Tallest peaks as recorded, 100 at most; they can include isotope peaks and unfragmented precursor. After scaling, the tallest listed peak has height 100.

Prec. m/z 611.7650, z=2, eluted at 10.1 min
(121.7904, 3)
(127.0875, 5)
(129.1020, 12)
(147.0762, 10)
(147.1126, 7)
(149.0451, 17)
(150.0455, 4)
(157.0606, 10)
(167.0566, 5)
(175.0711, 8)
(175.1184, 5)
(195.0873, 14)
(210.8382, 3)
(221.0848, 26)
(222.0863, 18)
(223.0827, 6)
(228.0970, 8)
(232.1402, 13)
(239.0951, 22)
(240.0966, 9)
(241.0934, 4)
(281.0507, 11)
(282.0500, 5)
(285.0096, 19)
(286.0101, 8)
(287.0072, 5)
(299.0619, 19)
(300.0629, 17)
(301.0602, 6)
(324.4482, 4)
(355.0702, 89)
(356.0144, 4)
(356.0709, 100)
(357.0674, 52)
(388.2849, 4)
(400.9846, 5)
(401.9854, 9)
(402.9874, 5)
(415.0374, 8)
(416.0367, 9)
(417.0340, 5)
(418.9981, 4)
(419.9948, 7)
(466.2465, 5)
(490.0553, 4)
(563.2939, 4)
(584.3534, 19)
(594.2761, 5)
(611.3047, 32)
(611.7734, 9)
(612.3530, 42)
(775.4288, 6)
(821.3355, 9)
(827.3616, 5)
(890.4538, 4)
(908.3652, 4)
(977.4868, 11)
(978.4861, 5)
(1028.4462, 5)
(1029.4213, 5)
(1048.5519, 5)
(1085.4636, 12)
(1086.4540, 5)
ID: HGNSPGYYDGR
Estimated probability: 0.80
Alternative assignments: something unlisted (0.20)
Fragment matches: y1 (175.1184); y2 (232.1402); y7 (827.3616); y9 (1028.4462); y10 (1085.4636); b2 (195.0873)

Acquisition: The material is from Arabidopsis thaliana. Digested with trypsin. The mass spectrometer used was Orbitrap Exploris 480, with HCD as the fragmentation method.